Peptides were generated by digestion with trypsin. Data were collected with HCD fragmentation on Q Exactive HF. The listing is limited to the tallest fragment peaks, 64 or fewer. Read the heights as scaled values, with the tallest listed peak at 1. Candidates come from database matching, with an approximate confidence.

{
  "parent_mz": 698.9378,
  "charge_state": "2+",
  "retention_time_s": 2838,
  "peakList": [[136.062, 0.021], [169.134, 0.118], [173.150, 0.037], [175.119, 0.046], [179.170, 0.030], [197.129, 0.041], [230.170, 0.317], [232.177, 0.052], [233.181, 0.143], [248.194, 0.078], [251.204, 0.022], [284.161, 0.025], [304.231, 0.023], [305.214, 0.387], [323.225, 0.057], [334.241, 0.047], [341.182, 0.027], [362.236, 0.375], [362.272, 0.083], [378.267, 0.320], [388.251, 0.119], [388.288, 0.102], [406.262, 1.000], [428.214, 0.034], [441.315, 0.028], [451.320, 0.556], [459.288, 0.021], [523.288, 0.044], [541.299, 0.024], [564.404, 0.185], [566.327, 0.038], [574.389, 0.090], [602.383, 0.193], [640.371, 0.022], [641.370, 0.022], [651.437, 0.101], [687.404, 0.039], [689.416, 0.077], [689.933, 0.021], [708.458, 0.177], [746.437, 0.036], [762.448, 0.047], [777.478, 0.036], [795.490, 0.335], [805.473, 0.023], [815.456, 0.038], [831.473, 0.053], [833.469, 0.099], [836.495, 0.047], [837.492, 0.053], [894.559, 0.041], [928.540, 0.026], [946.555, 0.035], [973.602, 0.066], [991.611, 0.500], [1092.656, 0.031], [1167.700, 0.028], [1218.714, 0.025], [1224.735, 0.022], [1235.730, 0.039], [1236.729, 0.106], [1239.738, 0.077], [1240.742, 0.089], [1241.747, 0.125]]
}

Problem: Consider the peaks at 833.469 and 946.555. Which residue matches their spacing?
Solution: Here the gap is 113.086, a match for leucine or isoleucine (L/I) with its residue mass of 113.084.

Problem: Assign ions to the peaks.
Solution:
406.262 → b1+
451.320 → y1+
991.611 → y7+
305.214 → intact tag
795.490 → y5+
378.267 → a1+
602.383 → b3+
564.404 → y2+
708.458 → y4+
169.134 → internal-PV-CO
651.437 → y3+
833.469 → b6+
574.389 → a3+
689.416 → b4+
973.602 → y7-H2O+
197.129 → internal-PV
894.559 → y6+
815.456 → b6-H2O+
777.478 → y5-H2O+
746.437 → b5+
946.555 → b7+
428.214 → internal-PVSGS
341.182 → internal-PVSG
928.540 → b7-H2O+
284.161 → internal-PVS
541.299 → internal-PVSGSL
805.473 → a6+
689.933 → precursor-H2O++

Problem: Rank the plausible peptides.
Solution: [+304.2071]-TPVSGSLK[+304.2071], very high

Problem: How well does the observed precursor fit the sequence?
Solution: Calc. m/z 698.9364, error +2.0 ppm.

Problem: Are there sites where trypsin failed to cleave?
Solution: No missed cleavages.

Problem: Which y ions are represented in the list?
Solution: y1, y2, y3, y4, y5, y6 and y7.

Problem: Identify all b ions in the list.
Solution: b1, b3, b4, b5, b6 and b7.